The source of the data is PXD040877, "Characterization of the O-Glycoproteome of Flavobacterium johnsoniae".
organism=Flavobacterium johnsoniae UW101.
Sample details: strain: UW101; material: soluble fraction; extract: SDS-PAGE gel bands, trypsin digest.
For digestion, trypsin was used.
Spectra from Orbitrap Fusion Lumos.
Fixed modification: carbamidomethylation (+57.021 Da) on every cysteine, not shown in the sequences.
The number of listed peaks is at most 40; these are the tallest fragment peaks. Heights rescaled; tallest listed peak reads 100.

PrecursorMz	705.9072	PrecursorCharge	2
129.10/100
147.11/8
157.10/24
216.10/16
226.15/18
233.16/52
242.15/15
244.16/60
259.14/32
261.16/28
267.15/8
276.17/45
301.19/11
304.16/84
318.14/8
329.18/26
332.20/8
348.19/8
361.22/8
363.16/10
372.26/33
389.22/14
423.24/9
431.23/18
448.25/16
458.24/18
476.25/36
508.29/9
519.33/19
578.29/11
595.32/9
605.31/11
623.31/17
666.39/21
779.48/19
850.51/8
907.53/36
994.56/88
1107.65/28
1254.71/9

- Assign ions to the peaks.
  129.10 → a2
147.11 → y1
157.10 → b2
216.10 → int SGA
226.15 → y2-H2O
233.16 → int FL-CO
242.15 → int GAL
244.16 → y2
261.16 → int FL
276.17 → a3
304.16 → b3
329.18 → int LSGA
332.20 → int ALF
348.19 → int FLS
372.26 → y3
389.22 → int GALF
423.24 → int FFK
519.33 → y4
666.39 → y5
779.48 → y6
850.51 → y7
907.53 → y8
994.56 → y9
1107.65 → y10
1254.71 → y11

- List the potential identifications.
  GVFLSGALFFKPK 0.99

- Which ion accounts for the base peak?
  The peak at m/z 129.10 belongs to a2, i.e. the first 2 residues (GV), charge 1+, minus CO.

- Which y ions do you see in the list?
  y1, y2, y3, y4, y5, y6, y7, y8, y9, y10 and y11.